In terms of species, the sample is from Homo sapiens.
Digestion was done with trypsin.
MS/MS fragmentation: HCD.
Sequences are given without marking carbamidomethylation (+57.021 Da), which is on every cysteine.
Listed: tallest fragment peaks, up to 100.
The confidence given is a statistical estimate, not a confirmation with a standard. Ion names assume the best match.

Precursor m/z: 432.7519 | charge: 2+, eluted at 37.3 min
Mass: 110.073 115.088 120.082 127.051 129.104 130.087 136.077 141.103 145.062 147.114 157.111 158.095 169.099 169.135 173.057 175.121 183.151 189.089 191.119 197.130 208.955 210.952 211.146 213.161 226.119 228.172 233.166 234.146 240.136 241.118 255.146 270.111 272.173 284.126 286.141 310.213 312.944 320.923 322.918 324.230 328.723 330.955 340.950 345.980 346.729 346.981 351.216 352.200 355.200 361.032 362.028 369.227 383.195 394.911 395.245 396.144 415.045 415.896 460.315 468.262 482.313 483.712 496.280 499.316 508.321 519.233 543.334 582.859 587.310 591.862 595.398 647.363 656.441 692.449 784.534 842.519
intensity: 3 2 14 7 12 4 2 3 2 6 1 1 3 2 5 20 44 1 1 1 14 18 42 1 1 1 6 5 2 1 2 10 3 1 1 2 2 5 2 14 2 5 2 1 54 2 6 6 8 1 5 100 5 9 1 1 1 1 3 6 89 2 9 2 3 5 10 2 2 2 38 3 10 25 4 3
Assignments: 175.121 [y1+ +R], 272.173 [y2+ +P], 369.227 [y3+ +P], 482.313 [y4+ +L], 595.398 [y5+ +L], 692.449 [y6+ +P], 346.729 [y6++], 173.057 [b2+ +GD], 270.111 [b3+ +P], 383.195 [b4+ +L], 496.280 [b5+ +L], 157.111 [y1-H2O+], 158.095 [y1-NH3+], 255.146 [y2-NH3+], 351.216 [y3-H2O+], 352.200 [y3-NH3+], 145.062 [a2+], 355.200 [a4+], 183.151 [internal PL-CO], 211.146 [internal PL], 324.230 [internal PLL]
Rank 1: GDPLLPPR, probability 99%
Mods: none; Organism: Homo sapiens; Observed mass: 863.489 Da; Order not shown by the fragments: G1-D2